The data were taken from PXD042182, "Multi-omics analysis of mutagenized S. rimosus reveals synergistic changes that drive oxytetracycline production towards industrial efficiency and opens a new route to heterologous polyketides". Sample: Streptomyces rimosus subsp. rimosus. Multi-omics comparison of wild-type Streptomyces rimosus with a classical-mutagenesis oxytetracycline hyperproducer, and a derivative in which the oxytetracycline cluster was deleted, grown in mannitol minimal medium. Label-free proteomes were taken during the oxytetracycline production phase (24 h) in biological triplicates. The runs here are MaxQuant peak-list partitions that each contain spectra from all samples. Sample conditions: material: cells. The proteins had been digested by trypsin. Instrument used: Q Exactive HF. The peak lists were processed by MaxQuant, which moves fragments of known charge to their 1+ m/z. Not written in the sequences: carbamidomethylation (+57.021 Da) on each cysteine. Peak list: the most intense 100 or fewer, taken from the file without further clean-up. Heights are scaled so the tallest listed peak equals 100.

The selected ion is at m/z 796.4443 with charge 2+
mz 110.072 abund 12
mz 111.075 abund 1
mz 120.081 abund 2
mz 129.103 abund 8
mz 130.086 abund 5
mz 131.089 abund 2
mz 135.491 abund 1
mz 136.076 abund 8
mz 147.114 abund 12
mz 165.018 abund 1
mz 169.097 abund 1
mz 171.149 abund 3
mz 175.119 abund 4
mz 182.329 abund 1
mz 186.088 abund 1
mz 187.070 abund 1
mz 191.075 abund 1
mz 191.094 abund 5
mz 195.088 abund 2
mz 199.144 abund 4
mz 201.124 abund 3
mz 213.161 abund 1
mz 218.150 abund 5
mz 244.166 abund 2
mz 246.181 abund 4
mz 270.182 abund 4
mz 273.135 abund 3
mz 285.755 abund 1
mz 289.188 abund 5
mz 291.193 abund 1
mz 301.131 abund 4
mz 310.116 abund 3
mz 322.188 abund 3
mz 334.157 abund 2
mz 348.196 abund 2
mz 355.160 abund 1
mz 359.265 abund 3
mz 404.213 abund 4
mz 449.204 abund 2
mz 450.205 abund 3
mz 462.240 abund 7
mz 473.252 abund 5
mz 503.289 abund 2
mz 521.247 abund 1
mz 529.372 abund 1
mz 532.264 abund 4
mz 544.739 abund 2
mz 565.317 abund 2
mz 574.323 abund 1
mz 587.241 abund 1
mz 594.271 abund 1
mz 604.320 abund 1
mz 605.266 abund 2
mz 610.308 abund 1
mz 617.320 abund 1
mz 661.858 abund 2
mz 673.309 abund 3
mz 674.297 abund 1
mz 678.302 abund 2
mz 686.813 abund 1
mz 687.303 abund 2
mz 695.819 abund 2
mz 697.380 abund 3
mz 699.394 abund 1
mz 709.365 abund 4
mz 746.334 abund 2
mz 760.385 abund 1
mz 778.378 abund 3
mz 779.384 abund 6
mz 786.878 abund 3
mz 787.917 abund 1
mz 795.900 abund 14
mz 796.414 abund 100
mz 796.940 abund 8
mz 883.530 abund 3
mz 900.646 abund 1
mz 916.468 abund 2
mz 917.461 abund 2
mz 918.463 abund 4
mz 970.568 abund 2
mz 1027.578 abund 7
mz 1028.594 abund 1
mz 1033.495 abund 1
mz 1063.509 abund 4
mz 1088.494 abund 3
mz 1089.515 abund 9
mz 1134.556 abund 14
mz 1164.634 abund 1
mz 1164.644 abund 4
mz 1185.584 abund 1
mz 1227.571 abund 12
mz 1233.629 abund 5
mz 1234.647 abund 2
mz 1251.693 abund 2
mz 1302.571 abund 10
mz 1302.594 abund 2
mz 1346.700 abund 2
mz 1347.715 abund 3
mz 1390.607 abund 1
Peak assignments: y1 = 147.114, y2 = 246.181, y3 = 359.265, y5 = 529.372, y9 = 883.530, y10 = 970.568, y11 = 1027.578, y12 = 1164.634, y13 = 1251.693, y14++ = 661.858, y15++ = 697.380, b2 = 199.144, b3 = 270.182, b6 = 565.317, b8 = 709.365, b12 = 1063.509, b12++ = 532.264, b13 = 1134.556, b14 = 1233.629, b14++ = 617.320, b15 = 1346.700, y1-H2O = 129.103, y1-NH3 = 130.086, y13-NH3 = 1234.647, b7-H2O = 604.320, b11-H2O = 916.468, a2 = 171.149, precursor-NH3++ = 787.917, int. PAGE = 355.160, imm H = 110.072, imm H isotope = 111.075
Best match: VVAASHGSPAGEAVLVK, very high
Molecular formula: C70H118N20O22
Share of listed intensity explained: 29%
Bond coverage: 12 of 16
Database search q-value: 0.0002
Protein: Aliphatic sulfonates-binding protein (ssuA1, A0ABY3YVD3)
Neutral mass: 1590.874 Da
Order not shown by the fragments: P9-E12